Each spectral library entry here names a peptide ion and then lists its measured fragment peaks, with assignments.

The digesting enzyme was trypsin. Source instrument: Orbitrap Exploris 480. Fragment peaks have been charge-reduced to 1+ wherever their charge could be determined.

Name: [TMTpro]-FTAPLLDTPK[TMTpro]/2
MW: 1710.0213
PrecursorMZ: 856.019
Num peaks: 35
125.926 65
227.077 826
230.170 161
253.297 71
256.901 67
264.625 93
298.414 69
305.214 262 tag ion
312.694 78
420.241 74
451.319 149 y1
452.283 413 b1
469.099 80
477.218 93
548.372 999 y2
553.330 435 b2
596.371 88 a3
624.367 615 b3
649.419 130 y3
650.423 234
719.361 164
761.727 72
764.443 88 y4
816.472 77
834.506 86 b5
835.810 81
866.397 394
935.425 78
947.588 78 b6
949.863 81
1063.616 307
1087.663 325 y7
1164.666 216
1431.477 72
1555.900 281
Estimated probability: 0.99

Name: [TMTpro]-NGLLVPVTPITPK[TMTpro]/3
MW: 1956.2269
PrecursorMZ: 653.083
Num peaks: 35
112.834 52
119.478 50
145.905 57
146.992 52
169.133 171 int. VP-CO
169.715 52
183.149 256 int. PI-CO
189.626 55
195.291 52
197.128 239 int. VP
211.144 95 int. PI
215.139 58 int. IT
218.884 55
227.078 999
230.784 54
264.846 52
274.689 190 y2 2+
280.166 189 int. PVT-H2O
294.181 62
298.176 100 int. PVT
358.491 57
451.319 263 y1
548.372 873 y2
561.369 117 a3
589.363 324 b3
649.420 281 y3
702.447 897 b4
801.514 590 b5
859.557 91 y5
926.354 59
1062.373 58
1407.520 68
1634.662 60
1803.274 70
1834.304 64
Estimated probability: 0.99

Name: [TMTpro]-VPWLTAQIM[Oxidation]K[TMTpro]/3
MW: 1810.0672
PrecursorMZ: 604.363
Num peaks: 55
120.080 167
124.667 36
136.075 64
142.050 37
159.091 80 imm. W
173.092 110
181.097 83
196.116 37
197.128 136
200.103 72
227.080 454
230.171 101
242.993 41
267.682 114 y2-CH4SO 2+
275.293 37
284.139 140
299.681 45 y2 2+
305.214 134 tag ion
324.224 42
330.213 40
361.058 38
376.287 71 a1
388.288 102
400.255 39
400.751 56
404.282 999 b1
411.249 37
414.235 41 int. LTAQ
448.850 36
451.319 265 y1
451.776 40
468.275 72
514.639 39
515.021 37
534.357 224 y2-CH4SO
539.957 39
547.354 97
561.970 35
564.405 45
598.355 171 y2
633.405 42
647.440 119 y3-CH4SO
655.361 87
659.419 38 a3
661.458 99
665.395 92
687.414 677 b3
711.440 76 y3
753.425 48
764.462 68
800.495 95 b4
935.036 41
1052.677 126
1207.798 367
1591.918 91
Estimated probability: 0.99

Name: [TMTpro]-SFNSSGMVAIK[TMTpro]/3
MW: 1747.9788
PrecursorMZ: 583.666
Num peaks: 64
110.071 23
112.180 15
117.102 28
120.080 43 imm. F
143.118 27
153.102 118
171.113 32
183.075 15
189.069 44
201.105 97
227.080 227
228.133 64
229.100 74
230.169 78
282.706 17 y2 2+
286.121 64
290.656 17
305.214 76 tag ion
309.199 55
323.224 28
324.970 16
340.132 33
344.719 68
357.194 35
376.251 92
388.286 17
392.246 26 b1
397.982 17
418.253 37
433.719 42
450.317 17
451.319 653 y1
461.341 35
473.277 16
489.334 80
518.459 16
546.356 206
550.386 66
564.403 122 y2
589.399 35
607.409 349
617.393 580
635.440 114 y3
647.145 15
653.356 52 b3
660.435 48
687.426 28
688.430 999
734.507 17 y4
738.449 175
759.504 28
787.498 250
791.399 44
827.421 17 b5
835.501 382
856.442 16 a6
884.441 227 b6
915.557 159
946.536 41
1010.573 23
1015.481 122 b7
1023.139 18
1119.467 15
1202.100 15
Estimated probability: 0.99

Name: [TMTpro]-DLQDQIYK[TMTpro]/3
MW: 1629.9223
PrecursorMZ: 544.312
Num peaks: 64
110.071 278
120.080 196
124.075 52
136.075 406 imm. Y
166.097 58
182.092 69
184.107 362
187.144 39
199.071 49
210.024 38
212.103 76
226.082 54
227.065 102
227.078 136
230.170 180
235.107 40
244.092 179 int. QD
305.214 208 tag ion
307.694 43 y2 2+
316.181 41
320.225 56
321.209 82
323.224 64
330.179 51
331.195 61
336.220 36
366.201 42
387.692 119
388.287 76
418.298 38
420.240 674 b1
438.216 37
450.316 44
451.319 844 y1
452.281 36
461.303 67
465.271 34
505.329 88 a2
508.341 70
523.318 47
533.324 606 b2
550.352 222
552.366 108
580.361 45
590.347 44
592.342 40
595.369 55
610.352 38
614.382 999 y2
623.313 40
631.407 44
633.387 76 a3
651.400 60
661.383 393 b3
671.403 66
699.434 68
727.465 112 y3
776.409 369 b4
793.433 36
800.483 41
819.452 38
867.453 53
876.471 67 a5
904.467 346 b5
Estimated probability: 0.99

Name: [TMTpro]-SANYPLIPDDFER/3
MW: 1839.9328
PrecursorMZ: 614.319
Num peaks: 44
110.071 592
120.080 269 imm. F
136.076 999 imm. Y
151.839 75
157.669 76
164.453 83
175.119 438 y1
183.149 102 int. PL-CO
210.025 103
210.760 80
211.143 138 int. PL
227.078 962
246.157 153
251.706 92
272.188 81
305.215 148 tag ion
321.209 175
323.225 148
328.113 136 int. PDD
338.235 601
345.660 106
359.701 84
387.986 82
389.672 141 y6 2+
392.247 93 b1
424.698 92
450.197 100
451.229 278 y3
533.323 174
566.257 103 y4
568.458 91
577.326 672 b3
712.394 152 a4
715.408 237
740.391 780 b4
778.336 898 y6
889.920 105
890.479 240
922.537 85 a6
928.474 97
949.334 90
950.527 126 b6
1105.684 95
1861.224 107
Estimated probability: 0.99